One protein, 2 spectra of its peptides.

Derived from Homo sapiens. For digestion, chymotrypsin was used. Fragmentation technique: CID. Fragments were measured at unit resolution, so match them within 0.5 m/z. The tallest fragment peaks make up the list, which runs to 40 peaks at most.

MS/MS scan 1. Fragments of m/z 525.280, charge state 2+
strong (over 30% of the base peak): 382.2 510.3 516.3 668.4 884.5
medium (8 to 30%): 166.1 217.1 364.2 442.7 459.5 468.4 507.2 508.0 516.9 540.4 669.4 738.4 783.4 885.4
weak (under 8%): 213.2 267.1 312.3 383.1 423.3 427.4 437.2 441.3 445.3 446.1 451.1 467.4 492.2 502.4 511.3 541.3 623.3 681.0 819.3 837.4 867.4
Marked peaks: {"166.1": "y1", "213.2": "b2", "267.1": "y2", "312.3": "b3", "364.2": "y3-H2O", "382.2": "y3", "383.1": "y3 13C", "427.4": "b4", "492.2": "y4-H2O", "510.3": "y4", "511.3": "y4 13C", "516.3": "parent-H2O++", "540.4": "b5", "541.3": "b5 13C", "623.3": "y5", "668.4": "b6", "669.4": "b6 13C", "738.4": "y6", "783.4": "b7", "819.3": "y7-H2O", "837.4": "y7", "867.4": "b8-NH3", "884.5": "b8", "885.4": "b8 13C"}
Putative peptide: LVVDLQDTF, probability 99%

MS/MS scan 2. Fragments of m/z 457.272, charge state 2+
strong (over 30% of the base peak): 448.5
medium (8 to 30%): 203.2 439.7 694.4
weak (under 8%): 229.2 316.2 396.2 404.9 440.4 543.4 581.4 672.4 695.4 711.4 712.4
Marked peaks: {"203.2": "y2", "316.2": "y3", "448.5": "parent-H2O++", "581.4": "b5-NH3", "672.4": "y6", "694.4": "b6-NH3", "695.4": "b6-NH3 13C", "711.4": "b6", "712.4": "b6 13C"}
Putative peptide: QLEKVLPS, probability 99%

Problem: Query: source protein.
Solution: Plasma serine protease inhibitor (SERPINA5, P05154).

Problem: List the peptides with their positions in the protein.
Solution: LVVDLQDTF (137-145), QLEKVLPS (313-320).

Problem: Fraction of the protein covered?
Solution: 17 of 406 residues covered (4%).